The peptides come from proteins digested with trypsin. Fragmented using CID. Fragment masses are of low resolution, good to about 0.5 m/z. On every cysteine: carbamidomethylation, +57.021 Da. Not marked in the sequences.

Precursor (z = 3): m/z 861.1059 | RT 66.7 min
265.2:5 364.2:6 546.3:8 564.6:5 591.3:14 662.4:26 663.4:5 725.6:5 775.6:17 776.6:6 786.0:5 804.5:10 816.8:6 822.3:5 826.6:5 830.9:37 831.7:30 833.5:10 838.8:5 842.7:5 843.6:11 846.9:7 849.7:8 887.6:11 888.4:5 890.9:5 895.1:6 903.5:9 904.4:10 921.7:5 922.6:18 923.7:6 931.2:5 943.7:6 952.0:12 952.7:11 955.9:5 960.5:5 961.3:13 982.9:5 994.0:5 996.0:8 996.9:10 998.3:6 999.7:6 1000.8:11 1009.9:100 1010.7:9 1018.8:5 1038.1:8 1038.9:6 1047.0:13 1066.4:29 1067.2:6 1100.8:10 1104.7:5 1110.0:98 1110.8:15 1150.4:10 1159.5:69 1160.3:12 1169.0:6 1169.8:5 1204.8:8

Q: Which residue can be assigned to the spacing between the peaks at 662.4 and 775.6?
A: The residue matching the gap of 113.2 is leucine or isoleucine (L/I), residue mass 113.1.

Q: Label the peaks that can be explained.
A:
mz,ion
265.2,b2
364.2,b3
546.3,b5-H2O
564.6,b5
591.3,y5
662.4,y6
663.4,y6 M+1
775.6,y7
776.6,y7 M+1
830.9,y15 2+ or b15 2+
887.6,y16 2+
903.5,b8-H2O
904.4,b16 2+
921.7,b8
922.6,y8
923.7,y8 M+1
996.0,b18 2+
1009.9,y18 2+
1018.8,b9
1047.0,b19 2+
1066.4,y19 2+
1100.8,y20-H2O 2+
1104.7,y10-H2O
1110.0,y20 2+
1150.4,y21-H2O 2+
1159.5,y21 2+
1169.0,b21 2+

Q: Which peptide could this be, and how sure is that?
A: TYVSIDEIPDVVKEAFIATEDAR (confident, 99%)